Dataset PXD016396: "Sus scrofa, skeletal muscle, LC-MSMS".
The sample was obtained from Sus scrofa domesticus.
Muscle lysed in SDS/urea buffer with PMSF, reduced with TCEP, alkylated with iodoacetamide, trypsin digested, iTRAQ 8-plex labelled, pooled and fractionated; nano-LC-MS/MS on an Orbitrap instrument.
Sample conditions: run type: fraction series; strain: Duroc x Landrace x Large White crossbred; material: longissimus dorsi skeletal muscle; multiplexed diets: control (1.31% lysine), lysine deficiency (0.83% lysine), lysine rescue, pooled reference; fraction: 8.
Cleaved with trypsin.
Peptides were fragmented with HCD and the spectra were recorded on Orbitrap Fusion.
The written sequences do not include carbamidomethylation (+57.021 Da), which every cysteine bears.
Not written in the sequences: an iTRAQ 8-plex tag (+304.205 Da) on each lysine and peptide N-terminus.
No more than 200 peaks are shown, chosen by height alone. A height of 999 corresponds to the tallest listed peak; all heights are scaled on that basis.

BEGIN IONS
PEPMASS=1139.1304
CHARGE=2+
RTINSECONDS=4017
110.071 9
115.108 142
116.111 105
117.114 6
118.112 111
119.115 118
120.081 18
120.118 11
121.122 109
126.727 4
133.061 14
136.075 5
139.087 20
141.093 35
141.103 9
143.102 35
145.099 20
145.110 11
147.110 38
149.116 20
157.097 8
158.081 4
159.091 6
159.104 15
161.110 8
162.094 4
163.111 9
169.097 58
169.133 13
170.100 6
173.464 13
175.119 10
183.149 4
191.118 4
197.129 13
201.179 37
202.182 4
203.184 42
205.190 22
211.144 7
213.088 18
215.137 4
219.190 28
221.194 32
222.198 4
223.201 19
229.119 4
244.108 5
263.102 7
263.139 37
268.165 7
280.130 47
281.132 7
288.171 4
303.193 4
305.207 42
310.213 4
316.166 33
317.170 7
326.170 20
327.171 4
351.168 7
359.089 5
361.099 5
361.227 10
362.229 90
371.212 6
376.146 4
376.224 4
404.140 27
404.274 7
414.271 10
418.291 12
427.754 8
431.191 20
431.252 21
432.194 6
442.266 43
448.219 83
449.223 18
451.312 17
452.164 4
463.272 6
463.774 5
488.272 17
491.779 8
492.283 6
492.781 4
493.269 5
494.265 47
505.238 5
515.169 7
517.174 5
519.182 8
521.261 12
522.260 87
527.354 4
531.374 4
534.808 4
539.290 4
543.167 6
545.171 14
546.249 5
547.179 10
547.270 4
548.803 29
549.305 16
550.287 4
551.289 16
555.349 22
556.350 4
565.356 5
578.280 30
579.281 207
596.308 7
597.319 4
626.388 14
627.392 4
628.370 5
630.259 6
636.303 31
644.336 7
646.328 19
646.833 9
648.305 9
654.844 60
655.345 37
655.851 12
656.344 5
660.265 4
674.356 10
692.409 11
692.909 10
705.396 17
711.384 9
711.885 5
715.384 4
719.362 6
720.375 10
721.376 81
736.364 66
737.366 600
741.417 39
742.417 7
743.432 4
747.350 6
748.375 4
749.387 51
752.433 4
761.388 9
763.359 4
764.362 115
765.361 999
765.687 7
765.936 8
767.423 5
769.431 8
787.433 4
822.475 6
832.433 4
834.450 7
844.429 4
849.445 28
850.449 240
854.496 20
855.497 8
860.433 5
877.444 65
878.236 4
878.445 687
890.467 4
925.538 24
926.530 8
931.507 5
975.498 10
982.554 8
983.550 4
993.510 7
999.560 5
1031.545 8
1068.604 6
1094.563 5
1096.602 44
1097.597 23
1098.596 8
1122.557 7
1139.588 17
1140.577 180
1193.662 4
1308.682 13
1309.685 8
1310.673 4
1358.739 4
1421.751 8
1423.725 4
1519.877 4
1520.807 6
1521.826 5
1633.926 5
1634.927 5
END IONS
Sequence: HIADLAGNPDLVLPVPAFN
Assignment confidence: 0.90
Chemical formula: C98[13C]7H165N26[15N]O29; Calculated mass: 2276.2472 Da; Precursor mass error: -0.4 ppm; Explained intensity: 21%; Cleavages seen: 16 of 18; Precursor neutral mass: 2276.246 Da; Order not fixed by the main ion series: V12-L13, P14-V15
Explained peaks: Imm-H = 110.071, tag reporter = 115.108, tag reporter = 116.111, tag reporter = 117.114, tag reporter = 118.112, tag reporter = 119.115, tag reporter = 120.118, tag reporter = 121.122, y1 = 133.061, y2-NH3 = 263.102, y2 = 280.130, y2 iso1 = 281.132, y3 = 351.168, a1 = 414.271, y4-NH3 = 431.191, y4-NH3 iso1 = 432.194, b1 = 442.266, y4 = 448.219, y4 iso1 = 449.223, a2 = 527.354, b2 = 555.349, b2 iso1 = 556.350, b3 = 626.388, b3 iso1 = 627.392, y6 = 644.336, b10-NH3++ = 646.328, b10-NH3++ iso1 = 646.833, b10++ = 654.844, b10++ iso1 = 655.345, b10++ iso2 = 655.851, b11++ = 711.384, b11++ iso1 = 711.885, b4 = 741.417, b4 iso1 = 742.417, b5 = 854.496, b5 iso1 = 855.497, b6 = 925.538, b7 = 982.554, b7 iso1 = 983.550, b17++ = 999.560, a8 = 1068.604, b8 = 1096.602, b8 iso1 = 1097.597, b8 iso2 = 1098.596, b9 = 1193.662, b10 = 1308.682, b10 iso1 = 1309.685, b11 = 1421.751, b13 = 1633.926, b13 iso1 = 1634.927